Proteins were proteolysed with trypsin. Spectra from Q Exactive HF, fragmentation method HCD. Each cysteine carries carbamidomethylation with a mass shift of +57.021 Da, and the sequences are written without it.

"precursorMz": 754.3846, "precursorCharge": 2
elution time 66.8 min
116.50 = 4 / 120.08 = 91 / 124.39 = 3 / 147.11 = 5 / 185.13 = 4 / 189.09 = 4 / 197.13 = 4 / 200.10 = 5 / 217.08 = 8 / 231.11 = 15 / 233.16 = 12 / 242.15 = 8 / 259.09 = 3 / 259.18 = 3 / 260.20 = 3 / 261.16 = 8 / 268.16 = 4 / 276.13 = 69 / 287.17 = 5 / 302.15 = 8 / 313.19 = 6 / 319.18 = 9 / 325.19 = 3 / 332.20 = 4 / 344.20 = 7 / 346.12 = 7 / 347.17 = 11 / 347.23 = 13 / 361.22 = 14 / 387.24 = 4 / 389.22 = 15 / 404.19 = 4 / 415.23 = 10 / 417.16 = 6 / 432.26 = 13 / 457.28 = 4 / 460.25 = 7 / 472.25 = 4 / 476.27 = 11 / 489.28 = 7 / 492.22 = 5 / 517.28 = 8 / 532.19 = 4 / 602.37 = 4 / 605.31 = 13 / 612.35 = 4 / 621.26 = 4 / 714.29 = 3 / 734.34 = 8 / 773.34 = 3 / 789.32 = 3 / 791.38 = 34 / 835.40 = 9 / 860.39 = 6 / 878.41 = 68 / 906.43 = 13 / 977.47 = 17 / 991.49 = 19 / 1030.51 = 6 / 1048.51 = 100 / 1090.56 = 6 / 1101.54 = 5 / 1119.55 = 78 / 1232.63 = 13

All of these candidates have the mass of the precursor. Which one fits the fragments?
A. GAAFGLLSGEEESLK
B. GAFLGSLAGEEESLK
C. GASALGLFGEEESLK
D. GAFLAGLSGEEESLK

D.

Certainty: firm
Fragment assignments: 120.08 imm F; 147.11 y1; 185.13 internal LA; 233.16 internal FL-CO; 242.15 internal LAG; 259.09 internal EE; 260.20 y2; 261.16 internal FL; 276.13 b3; 332.20 internal AFL; 347.23 y3; 361.22 a4; 389.22 b4; 432.26 a5; 460.25 b5; 476.27 y4; 489.28 a6; 517.28 b6; 605.31 y5; 612.35 b7-H2O; 791.38 y7; 878.41 y8; 991.49 y9; 1030.51 y10-H2O; 1048.51 y10; 1101.54 y11-H2O; 1119.55 y11; 1232.63 y12
Probable co-eluting peptide: SEEALAATIEGMER/2 at m/z 753.86, with 217.08 b2; 346.12 b3; 417.16 b4; 492.22 y4; 621.26 y5; 835.40 y7; 906.43 y8; 977.47 y9